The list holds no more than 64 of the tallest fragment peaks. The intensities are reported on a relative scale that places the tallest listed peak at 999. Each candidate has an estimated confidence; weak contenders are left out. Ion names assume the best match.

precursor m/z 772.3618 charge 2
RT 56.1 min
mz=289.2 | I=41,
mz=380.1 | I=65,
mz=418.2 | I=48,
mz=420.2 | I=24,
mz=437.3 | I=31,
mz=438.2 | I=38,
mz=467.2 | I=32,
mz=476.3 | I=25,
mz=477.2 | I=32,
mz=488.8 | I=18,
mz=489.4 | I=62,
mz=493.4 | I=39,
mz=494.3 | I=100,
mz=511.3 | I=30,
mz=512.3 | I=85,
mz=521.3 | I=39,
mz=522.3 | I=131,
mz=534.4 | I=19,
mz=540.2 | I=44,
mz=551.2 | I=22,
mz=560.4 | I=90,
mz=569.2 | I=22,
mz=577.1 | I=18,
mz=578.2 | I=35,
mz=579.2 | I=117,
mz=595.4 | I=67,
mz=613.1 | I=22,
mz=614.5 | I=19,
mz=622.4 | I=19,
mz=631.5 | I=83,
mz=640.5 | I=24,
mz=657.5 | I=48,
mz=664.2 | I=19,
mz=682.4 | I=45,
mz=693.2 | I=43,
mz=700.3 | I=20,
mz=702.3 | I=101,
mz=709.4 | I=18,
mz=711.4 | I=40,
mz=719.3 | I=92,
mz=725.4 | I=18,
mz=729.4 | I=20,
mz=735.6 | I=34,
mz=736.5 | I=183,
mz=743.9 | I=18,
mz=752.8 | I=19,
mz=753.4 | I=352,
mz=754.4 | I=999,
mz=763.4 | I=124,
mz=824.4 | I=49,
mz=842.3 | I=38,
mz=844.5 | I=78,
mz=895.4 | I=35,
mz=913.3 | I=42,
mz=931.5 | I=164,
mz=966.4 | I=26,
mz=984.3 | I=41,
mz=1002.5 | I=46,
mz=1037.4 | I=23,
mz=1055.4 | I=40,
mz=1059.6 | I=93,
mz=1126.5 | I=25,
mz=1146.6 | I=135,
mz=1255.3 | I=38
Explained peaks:
| m/z | ion |
|---|---|
| 289.2 | y3 +GGR |
| 418.2 | y4 +E |
| 489.4 | y5 +A |
| 560.4 | y6 +A |
| 631.5 | y7 +A |
| 702.3 | y8 +A |
| 844.5 | y10 +AA |
| 931.5 | y11 +S |
| 1002.5 | y12 +A |
| 1059.6 | y13 +G |
| 1146.6 | y14 +S |
| 700.3 | b9 |
| 842.3 | b11 +AA |
| 1055.4 | b14 +AAA |
| 1126.5 | b15 +A |
| 380.1 | b5-H2O |
| 467.2 | b6-H2O |
| 595.4 | b8-H2O |
| 682.4 | b9-H2O |
| 753.4 | b10-H2O |
| 754.4 | b10-NH3 |
| 824.4 | b11-H2O |
| 895.4 | b12-H2O |
| 763.4 | prec-H2O²⁺ |
Assignment: GPGGESGASAAAAAAEGGR 99%
Precursor mass error: +4.4 ppm | Share of listed intensity explained: 63% | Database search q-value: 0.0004

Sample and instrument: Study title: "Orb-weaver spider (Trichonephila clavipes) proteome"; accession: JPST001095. The sample was obtained from Trichonephila clavipes. Digestion protease: trypsin. Measurements were performed with LTQ Orbitrap as the instrument. Fragments were measured at unit resolution, so match them within 0.5 m/z.